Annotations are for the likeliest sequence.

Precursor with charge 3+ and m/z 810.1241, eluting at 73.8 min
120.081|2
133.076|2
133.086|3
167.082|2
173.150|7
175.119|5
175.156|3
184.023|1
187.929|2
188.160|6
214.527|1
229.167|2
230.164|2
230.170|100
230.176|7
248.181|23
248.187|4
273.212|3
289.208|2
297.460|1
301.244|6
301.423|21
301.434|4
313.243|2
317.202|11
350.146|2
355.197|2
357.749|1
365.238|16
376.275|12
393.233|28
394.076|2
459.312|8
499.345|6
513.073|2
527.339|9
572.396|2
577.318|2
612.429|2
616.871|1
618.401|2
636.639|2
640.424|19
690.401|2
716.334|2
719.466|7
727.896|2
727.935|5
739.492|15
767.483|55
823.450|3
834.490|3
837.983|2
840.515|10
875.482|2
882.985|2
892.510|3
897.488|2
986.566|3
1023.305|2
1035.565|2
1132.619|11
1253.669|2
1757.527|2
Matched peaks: 376.275 -> y1, 393.233 -> b1, 577.318 -> b3, 690.401 -> b4, 875.482 -> b6, 616.871 -> b7++, 823.450 -> b12++, 459.312 -> y2-CH4SO, 572.396 -> y3-CH4SO, 719.466 -> y4-CH4SO, 834.490 -> y5-CH4SO, 1035.565 -> y8-CH4SO, 1132.619 -> y9-CH4SO, 365.238 -> a1, 120.081 -> Imm-F, 230.170 -> cleaved tag
Proposed peptide: (tmt)-YPSLGQK(tmt)PGGSDFLM(ox)K(tmt), probable, 90%
Mods: a TMT 6/10/11-plex tag on the N-terminus, a TMT 6/10/11-plex tag on K7, oxidation on M15 and a TMT 6/10/11-plex tag on K16
Precursor error: +2.6 ppm
Intensity explained: 42%
Cleavages seen: 7 of 15
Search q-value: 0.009
Organism: Mus musculus
Order taken from the database: P2-S3, G5-Q6, P8-D12, F13-M15

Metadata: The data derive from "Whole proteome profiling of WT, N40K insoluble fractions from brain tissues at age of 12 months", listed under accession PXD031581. Taxon: Mus musculus. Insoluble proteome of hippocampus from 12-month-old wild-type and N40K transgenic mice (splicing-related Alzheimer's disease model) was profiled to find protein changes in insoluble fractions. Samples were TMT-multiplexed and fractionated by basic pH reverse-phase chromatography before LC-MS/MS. Conditions of this sample: run type: fraction series; material: hippocampus; time: 12 months of age; extract: RIPA-insoluble fraction (8 M urea, 2% SDS); tmt mix: wild type and N40K transgenic; fraction: 30. The protease used was trypsin. These are HCD spectra acquired on Q Exactive HF.